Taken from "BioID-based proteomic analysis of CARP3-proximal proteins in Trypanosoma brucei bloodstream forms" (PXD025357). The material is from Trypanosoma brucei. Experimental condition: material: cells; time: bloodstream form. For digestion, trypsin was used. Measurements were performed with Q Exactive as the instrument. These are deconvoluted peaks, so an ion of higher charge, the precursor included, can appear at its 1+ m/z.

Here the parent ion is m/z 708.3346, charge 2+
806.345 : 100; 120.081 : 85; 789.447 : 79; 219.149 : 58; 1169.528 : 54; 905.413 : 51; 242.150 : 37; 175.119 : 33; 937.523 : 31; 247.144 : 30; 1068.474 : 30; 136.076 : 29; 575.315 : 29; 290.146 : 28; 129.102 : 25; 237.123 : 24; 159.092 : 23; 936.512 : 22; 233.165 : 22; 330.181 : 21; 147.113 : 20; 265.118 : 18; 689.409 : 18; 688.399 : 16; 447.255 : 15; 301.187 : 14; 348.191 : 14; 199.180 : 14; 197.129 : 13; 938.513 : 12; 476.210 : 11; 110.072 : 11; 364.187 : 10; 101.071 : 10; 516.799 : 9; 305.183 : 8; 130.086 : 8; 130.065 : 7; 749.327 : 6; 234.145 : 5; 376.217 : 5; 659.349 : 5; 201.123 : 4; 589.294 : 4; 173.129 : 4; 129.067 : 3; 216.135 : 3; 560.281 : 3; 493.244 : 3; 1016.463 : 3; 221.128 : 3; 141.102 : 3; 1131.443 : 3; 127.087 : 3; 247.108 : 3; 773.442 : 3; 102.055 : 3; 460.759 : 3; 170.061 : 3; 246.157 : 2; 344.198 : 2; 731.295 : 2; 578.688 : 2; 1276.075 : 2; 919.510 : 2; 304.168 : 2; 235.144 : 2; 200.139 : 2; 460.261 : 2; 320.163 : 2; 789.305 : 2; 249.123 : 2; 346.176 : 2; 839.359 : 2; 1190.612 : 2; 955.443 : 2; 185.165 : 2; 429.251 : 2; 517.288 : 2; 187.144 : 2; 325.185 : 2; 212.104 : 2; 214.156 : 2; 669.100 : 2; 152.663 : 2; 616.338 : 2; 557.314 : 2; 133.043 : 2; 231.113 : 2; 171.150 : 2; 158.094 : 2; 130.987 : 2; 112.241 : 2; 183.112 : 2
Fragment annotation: 175.119 -> y_1; 290.146 -> y_2; 476.210 -> y_4; 589.294 -> y_5; 749.327 -> y_6; 806.345 -> y_7; 905.413 -> y_8; 1068.474 -> y_9; 1169.528 -> y_10; 247.144 -> b_2; 348.191 -> b_3; 158.094 -> y_1-NH3; 330.181 -> b_3-H2O; 493.244 -> b_4-H2O; 219.149 -> a_2; 173.129 -> internal-VT-CO; 183.112 -> internal-VT-H2O; 201.123 -> internal-VT; 237.123 -> internal-TY-CO; 247.108 -> internal-TY-H2O; 265.118 -> internal-TY; 320.163 -> internal-YVG; 346.176 -> internal-VTY-H2O; 364.187 -> internal-VTY; 120.081 -> imm(F); 133.043 -> imm(C(cam)); 136.076 -> imm(Y)
Matches:
- FVTYVGC(+57.02)IADDR, probability 99%
Formula: C62H94N16O20S
Calculated monoisotopic mass: 1414.6551 Da
Explained intensity: 53%
Bond coverage: 9 of 11
Order not fixed by the main ion series: F1-V2, A9-D10